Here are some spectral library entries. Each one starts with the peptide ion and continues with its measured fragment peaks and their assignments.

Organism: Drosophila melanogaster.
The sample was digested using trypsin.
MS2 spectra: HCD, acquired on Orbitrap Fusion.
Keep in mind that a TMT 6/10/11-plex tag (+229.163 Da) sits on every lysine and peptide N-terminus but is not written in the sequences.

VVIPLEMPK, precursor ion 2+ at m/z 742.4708
120.081 : 11
136.076 : 6
167.055 : 3
169.097 : 3
169.133 : 3
173.387 : 3
175.119 : 17
176.159 : 3
183.149 : 8 "int. IP-28"
186.087 : 3
186.153 : 4
188.159 : 5
201.123 : 4
211.144 : 6 "int. IP"
227.139 : 4
228.134 : 5
229.118 : 8
229.167 : 3
230.170 : 95 "cleaved tag"
248.180 : 5
273.212 : 4
284.123 : 9
290.145 : 3
299.061 : 8
301.243 : 23 "a(1)"
304.161 : 9
315.259 : 3
316.125 : 3
325.186 : 4
328.254 : 3
329.238 : 60 "b(1)"
340.186 : 11 "int. PLE"
343.253 : 7
359.028 : 3
376.275 : 38 "y(1)"
377.238 : 4
398.166 : 3
400.311 : 13 "a(2)"
427.303 : 3
427.323 : 5
428.306 : 100 "b(2)"
432.760 : 3
433.296 : 10
444.301 : 4
456.338 : 3
459.312 : 4
463.307 : 6
471.226 : 5 "int. PLEM"
473.328 : 97 "y(2)"
483.312 : 6
489.359 : 3
490.203 : 3
491.281 : 4
497.328 : 4
507.316 : 3
513.395 : 11 "a(3)"
525.260 : 11
527.375 : 9
534.344 : 3
541.390 : 65 "b(3)"
544.328 : 3
561.355 : 11
564.334 : 4
574.319 : 5
576.390 : 4
592.328 : 21
598.412 : 22
604.368 : 23 "y(3)"
610.412 : 6
621.375 : 3
629.325 : 3
663.402 : 7
674.439 : 3
691.397 : 24
715.399 : 3 "y(4)-18"
718.428 : 14
729.434 : 17
733.411 : 14 "y(4)"
751.526 : 6 "b(5)"
775.486 : 3
787.424 : 3
788.429 : 4
804.481 : 11
808.549 : 5
815.388 : 3
842.517 : 8
846.494 : 6 "y(5)"
875.520 : 5
880.570 : 13 "b(6)"
902.475 : 4
922.592 : 8
928.473 : 3
943.547 : 73 "y(6)"
953.560 : 3
1011.611 : 7 "b(7)"
1049.510 : 3
1056.630 : 11 "y(7)"
1155.698 : 5 "y(8)"
1326.804 : 5
1328.814 : 4
Assignment confidence: 99%

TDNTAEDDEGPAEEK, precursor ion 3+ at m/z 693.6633
141.102 : 14 "int. PA-28"
155.081 : 18 "int. GP"
169.097 : 15 "int. PA"
173.092 : 5 "int. TA"
173.149 : 6
173.389 : 4
175.119 : 20
176.160 : 8
185.055 : 7
186.153 : 4
188.159 : 8
201.087 : 7 "int. AE"
217.082 : 4 "int. ED-28"
226.118 : 11 "int. GPA"
227.066 : 8 "int. ED-18"
229.166 : 4
230.170 : 97 "cleaved tag"
231.061 : 8 "int. DD"
245.076 : 11 "int. ED"
248.180 : 24
266.113 : 6
272.171 : 6
273.212 : 5
287.191 : 4
298.139 : 8 "int. PAE"
302.098 : 5 "int. DEG"
303.222 : 4 "a(1)"
308.168 : 4
311.134 : 5
317.201 : 4
322.166 : 10
330.270 : 4
331.217 : 12 "b(1)"
342.093 : 9 "int. EDD-18"
343.687 : 4
359.212 : 8
360.102 : 6 "int. EDD"
376.275 : 91 "y(1)"
382.171 : 4
392.223 : 4
392.724 : 6 "y(5)-18^2+"
396.750 : 4
401.728 : 22 "y(5)^2+"
446.244 : 34 "b(2)"
463.271 : 4
477.323 : 16
487.307 : 14 "y(2)-18"
489.258 : 5
491.302 : 4
505.318 : 100 "y(2)"
515.301 : 7
560.287 : 27 "b(3)"
571.247 : 9
576.389 : 6
583.321 : 4
583.822 : 6
584.323 : 13
594.302 : 6
595.295 : 4
595.625 : 6
616.349 : 20 "y(3)-18"
617.309 : 7
630.264 : 4
633.337 : 18 "a(4)"
634.361 : 78 "y(3)"
634.847 : 4
643.324 : 17 "b(4)-18"
643.853 : 5
661.334 : 53 "b(4)"
684.381 : 4
685.333 : 5
687.388 : 7 "y(4)-18"
688.348 : 8
704.375 : 11 "a(5)"
705.398 : 69 "y(4)"
714.361 : 8 "b(5)-18"
732.372 : 51 "b(5)"
734.370 : 4
796.358 : 5
802.450 : 45 "y(5)"
816.429 : 5
833.421 : 9 "a(6)"
852.403 : 4
859.472 : 33 "y(6)"
861.414 : 31 "b(6)"
871.437 : 4
961.475 : 5
962.477 : 6
970.502 : 4 "y(7)-18"
976.440 : 29 "b(7)"
988.516 : 6 "y(7)"
1073.457 : 9 "b(8)-18"
1074.445 : 6 "b(8)-17"
1091.467 : 51 "b(8)"
1192.517 : 9 "a(9)"
1220.509 : 21 "b(9)"
1228.633 : 5
1229.617 : 4
1259.521 : 10 "b(10)-18"
1277.531 : 32 "b(10)"
Assignment confidence: 99%

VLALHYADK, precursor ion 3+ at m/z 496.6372
136.076 : 12 "imm Y"
166.061 : 1
176.160 : 1
207.113 : 3 "int. YA-28"
230.170 : 24 "cleaved tag"
235.108 : 1 "int. YA"
251.150 : 1 "int. LH"
270.145 : 1
273.135 : 6 "int. HY-28"
301.130 : 5 "int. HY"
301.244 : 6 "a(1)"
329.239 : 15 "b(1)"
330.270 : 1
354.156 : 1
360.260 : 3
368.258 : 4
376.276 : 40 "y(1)"
382.255 : 13 "b(5)^2+"
414.328 : 2 "a(2)"
431.735 : 5 "y(5)^2+"
442.323 : 27 "b(2)"
449.790 : 1
463.787 : 2 "b(6)^2+"
485.366 : 6 "a(3)"
491.303 : 24 "y(2)"
512.358 : 2
513.360 : 100 "b(3)"
523.345 : 2
530.387 : 1
561.338 : 1
562.340 : 57 "y(3)"
598.450 : 10 "a(4)"
625.442 : 2
626.445 : 94 "b(4)"
652.388 : 1
665.891 : 1
725.405 : 44 "y(4)"
735.509 : 2 "a(5)"
763.504 : 4 "b(5)"
862.464 : 3 "y(5)"
Assignment confidence: 99%